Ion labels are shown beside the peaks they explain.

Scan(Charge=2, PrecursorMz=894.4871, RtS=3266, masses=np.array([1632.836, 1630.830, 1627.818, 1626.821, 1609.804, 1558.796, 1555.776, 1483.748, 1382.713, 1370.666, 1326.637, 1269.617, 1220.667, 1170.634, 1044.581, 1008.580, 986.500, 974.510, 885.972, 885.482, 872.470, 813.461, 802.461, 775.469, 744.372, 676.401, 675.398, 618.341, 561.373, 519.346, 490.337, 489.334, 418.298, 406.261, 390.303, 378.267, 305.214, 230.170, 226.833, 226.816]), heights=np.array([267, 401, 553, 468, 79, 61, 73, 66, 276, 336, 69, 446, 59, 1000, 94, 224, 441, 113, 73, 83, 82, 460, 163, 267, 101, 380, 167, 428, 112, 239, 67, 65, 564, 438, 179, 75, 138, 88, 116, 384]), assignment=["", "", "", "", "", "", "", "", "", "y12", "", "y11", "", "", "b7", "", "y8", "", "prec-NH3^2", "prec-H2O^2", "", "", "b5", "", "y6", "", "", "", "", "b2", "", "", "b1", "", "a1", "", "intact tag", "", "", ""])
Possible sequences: {"[TMTpro]-ITPADLEQNQQAR": "high, 90%"}
Molecular formula: C69[13C]7H127N21[15N]2O26 | Mass error: +5.5 ppm | Matched intensity: 29% | Bond coverage: 4 of 12 | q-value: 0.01 | Precursor neutral mass: 1786.960 Da | Order taken from the database: P3-D5, L6-E7, Q8-R13

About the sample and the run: Enzymatic digestion was performed using trypsin. Instrument = Orbitrap Fusion Lumos.